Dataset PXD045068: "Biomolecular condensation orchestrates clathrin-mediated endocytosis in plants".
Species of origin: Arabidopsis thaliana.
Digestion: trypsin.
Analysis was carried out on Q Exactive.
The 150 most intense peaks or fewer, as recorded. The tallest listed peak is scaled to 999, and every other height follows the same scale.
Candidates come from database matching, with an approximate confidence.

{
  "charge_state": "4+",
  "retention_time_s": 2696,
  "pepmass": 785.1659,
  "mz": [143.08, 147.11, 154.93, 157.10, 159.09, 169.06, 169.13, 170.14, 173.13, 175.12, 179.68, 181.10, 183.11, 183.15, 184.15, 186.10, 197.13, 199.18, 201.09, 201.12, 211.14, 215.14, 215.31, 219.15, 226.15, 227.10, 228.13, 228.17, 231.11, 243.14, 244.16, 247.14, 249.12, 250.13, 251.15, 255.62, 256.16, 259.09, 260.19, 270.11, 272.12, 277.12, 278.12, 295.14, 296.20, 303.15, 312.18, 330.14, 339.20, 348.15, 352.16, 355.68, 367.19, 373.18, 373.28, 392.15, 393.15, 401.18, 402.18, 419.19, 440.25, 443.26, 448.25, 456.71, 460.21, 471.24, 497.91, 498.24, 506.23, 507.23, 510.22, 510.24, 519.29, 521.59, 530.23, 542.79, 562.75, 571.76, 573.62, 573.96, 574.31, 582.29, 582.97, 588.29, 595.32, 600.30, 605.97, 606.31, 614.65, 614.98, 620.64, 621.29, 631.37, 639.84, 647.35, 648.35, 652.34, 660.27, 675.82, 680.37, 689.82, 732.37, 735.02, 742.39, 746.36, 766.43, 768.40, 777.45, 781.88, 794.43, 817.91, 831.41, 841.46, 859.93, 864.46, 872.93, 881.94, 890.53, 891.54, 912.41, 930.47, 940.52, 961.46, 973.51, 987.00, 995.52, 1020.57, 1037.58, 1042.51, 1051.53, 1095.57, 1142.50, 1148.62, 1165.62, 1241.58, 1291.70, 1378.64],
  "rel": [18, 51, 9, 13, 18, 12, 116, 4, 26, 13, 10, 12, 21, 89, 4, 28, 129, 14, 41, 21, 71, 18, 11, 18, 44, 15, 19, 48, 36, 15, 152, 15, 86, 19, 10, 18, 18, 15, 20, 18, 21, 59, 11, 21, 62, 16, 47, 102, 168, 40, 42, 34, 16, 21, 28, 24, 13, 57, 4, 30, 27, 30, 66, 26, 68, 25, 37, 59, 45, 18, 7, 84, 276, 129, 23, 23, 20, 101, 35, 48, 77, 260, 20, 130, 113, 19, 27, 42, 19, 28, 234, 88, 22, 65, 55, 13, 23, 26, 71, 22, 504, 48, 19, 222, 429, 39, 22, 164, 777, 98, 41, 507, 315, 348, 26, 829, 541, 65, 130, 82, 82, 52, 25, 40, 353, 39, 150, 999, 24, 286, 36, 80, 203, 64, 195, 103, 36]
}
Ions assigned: y1 +K 147.11, y2 +P 244.16, y4 +GF 448.25, y5 +F 595.32, y6 +F 742.39, y7 +V 841.46, y8 +V 940.52, y9 +P 1037.58, y9 2+ 519.29, b3 +RSE 373.18, b4 +H 510.24, b4 2+ 255.62, b6 2+ +IS 355.68, b8 +SD 912.41, b8 2+ 456.71, b10 +TE 1142.50, b10 2+ 571.76, b11 +V 1241.58, b11 2+ 621.29, b12 +H 1378.64, b12 2+ 689.82, b12 3+ 460.21, b13 2+ +L 746.36, b13 3+ 497.91, b14 2+ +A 781.88, b14 3+ 521.59, b15 2+ +V 831.41, b16 2+ +T 881.94, b16 3+ 588.29, b17 2+ +P 930.47, b17 3+ 620.64, b18 2+ +L 987.00, y2-H2O 226.15, y10-NH3 1148.62, b10-H2O 2+ 562.75, b16-H2O 2+ 872.93, b19-NH3 2+ 1042.51, int(PV-CO) 169.13, int(IS-CO) 173.13, int(IS-H2O) 183.11, int(PL-CO) 183.15, int(PV) 197.13, int(IS) 201.12, int(PL) 211.14, int(VF-CO) 219.15, int(VF) 247.14, int(FF) 295.14, int(PVV) 296.20, int(PLQ) 339.20, int(FFG) 352.16, int(TPLQ) 440.25, int(PVVF) 443.26, int(PVVFFG) 647.35, int(PV-CO) isotope 170.14, int(PL-CO) isotope 184.15, b13 3+ isotope 498.24, int(PVVFFG) isotope 648.35
Leading candidate: RSEHISSDTEVHLAVTPLQPVVFFGFPK (high)
Modifications: none | Elemental formula: C145H221N37O41 | Calculated mass: 3136.6346 Da | Matched intensity: 71% | Backbone bonds with an ion: 21 of 27 | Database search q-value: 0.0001 | Order taken from the database: R1-E3, I5-S6, S7-D8, T9-E10, G25-F26
Another precursor seems to contribute: EFAAEEISSMVLIK, charge 2, m/z 783.91; its peaks: y2 260.19, b2 277.12, b3 348.15, y3 373.28, b4 419.19, y7 777.45, y8 890.53